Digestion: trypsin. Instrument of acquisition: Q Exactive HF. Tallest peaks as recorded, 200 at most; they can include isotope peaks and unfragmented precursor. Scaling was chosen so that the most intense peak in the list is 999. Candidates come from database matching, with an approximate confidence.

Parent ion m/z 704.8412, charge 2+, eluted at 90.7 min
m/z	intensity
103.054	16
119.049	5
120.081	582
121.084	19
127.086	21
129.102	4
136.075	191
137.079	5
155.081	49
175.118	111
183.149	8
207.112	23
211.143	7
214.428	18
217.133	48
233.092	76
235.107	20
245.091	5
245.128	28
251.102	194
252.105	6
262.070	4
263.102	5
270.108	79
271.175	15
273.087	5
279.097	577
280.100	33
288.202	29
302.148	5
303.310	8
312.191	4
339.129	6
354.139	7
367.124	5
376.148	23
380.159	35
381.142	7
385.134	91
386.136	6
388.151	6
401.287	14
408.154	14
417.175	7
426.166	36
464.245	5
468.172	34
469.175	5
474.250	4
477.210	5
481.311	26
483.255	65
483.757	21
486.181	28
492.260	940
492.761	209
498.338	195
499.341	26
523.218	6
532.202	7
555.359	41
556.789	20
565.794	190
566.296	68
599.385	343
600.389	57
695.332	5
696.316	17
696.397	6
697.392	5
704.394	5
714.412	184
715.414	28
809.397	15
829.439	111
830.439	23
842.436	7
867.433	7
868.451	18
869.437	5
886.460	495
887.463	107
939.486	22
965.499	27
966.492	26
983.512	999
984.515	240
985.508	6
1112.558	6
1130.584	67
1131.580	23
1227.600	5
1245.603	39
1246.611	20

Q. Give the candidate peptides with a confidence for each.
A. YDFPGDDTPIIR, almost certain

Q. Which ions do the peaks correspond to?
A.
mz,ion
175.118,y1 +R
288.202,y2 +I
401.287,y3 +I
498.338,y4 +P
599.385,y5 +T
714.412,y6 +D
829.439,y7 +D
886.460,y8 +G
983.512,y9 +P
492.260,y9++
1130.584,y10 +F
565.794,y10++
1245.603,y11 +D
279.097,b2 +YD
426.166,b3 +F
523.218,b4 +P
271.175,y2-NH3
481.311,y4-NH3
696.397,y6-H2O
697.392,y6-NH3
868.451,y8-H2O
869.437,y8-NH3
965.499,y9-H2O
483.255,y9-H2O++
556.789,y10-H2O++
1227.600,y11-H2O
408.154,b3-H2O
251.102,a2
127.086,internal PG-CO
155.081,internal PG
183.149,internal PI-CO
211.143,internal PI
217.133,internal FP-CO
235.107,internal DF-CO
245.128,internal FP
263.102,internal DF
270.108,internal PGD
302.148,internal FPG
312.191,internal TPI
385.134,internal PGDD
417.175,internal DFPG
486.181,internal PGDDT
120.081,imm(F)
136.075,imm(Y)
121.084,imm(F) M+1
137.079,imm(Y) M+1
252.105,a2 M+1
280.100,b2 M+1
386.136,internal PGDD M+1
483.757,y9-H2O++ M+1
492.761,y9++ M+1
499.341,y4 M+1
566.296,y10++ M+1
600.389,y5 M+1
715.414,y6 M+1
830.439,y7 M+1
887.463,y8 M+1
984.515,y9 M+1
1131.580,y10 M+1
1246.611,y11 M+1